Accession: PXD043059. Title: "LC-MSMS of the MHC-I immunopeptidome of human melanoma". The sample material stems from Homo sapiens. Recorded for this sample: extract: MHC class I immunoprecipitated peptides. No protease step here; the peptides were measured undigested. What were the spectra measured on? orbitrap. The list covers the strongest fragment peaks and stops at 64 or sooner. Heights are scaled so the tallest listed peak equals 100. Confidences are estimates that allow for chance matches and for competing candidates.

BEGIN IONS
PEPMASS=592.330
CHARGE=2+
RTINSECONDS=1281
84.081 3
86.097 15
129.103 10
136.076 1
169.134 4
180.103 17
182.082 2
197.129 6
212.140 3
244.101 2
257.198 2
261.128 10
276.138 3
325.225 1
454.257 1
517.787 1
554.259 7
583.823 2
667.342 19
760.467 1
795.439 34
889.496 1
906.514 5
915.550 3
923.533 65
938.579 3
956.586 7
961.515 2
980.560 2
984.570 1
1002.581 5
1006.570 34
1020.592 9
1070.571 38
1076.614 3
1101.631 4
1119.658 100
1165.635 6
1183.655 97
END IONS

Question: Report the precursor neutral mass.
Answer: Subtract 1.00728 from the m/z and multiply the result by 2: 1182.645 Da.

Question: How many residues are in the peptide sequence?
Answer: Residue count: 9.

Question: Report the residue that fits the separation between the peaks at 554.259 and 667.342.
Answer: The residue matching the gap of 113.083 is leucine or isoleucine (L/I), residue mass 113.084.

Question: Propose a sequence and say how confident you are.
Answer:
1) IM[+15.9949]KKIRESY, near certain

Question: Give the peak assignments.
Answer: y1 = 182.082, y4 = 554.259, y5 = 667.342, y6 = 795.439, y7 = 923.533, y8 = 1070.571, b2 = 261.128, b7 = 915.550, b8 = 1002.581, y7-NH3 = 906.514, y8-CH4SO = 1006.570, b2-CH4SO = 197.129, b3-CH4SO = 325.225, b8-CH4SO = 938.579, b8-H2O = 984.570, p-NH3++ = 583.823, p = 1183.655, Imm-K-NH3 = 84.081, Imm-L/I = 86.097, Imm-Y = 136.076

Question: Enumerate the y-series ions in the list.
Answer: y1, y4, y5, y6, y7 and y8.

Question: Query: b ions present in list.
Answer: b2, b7 and b8.

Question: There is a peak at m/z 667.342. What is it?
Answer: At m/z 667.342 the ion is y5, which denotes the last 5 residues (IRESY), charge 1+.

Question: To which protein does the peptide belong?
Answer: Insulin-like growth factor 2 mRNA-binding protein 3 (IGF2BP3, O00425), residues 343 to 351.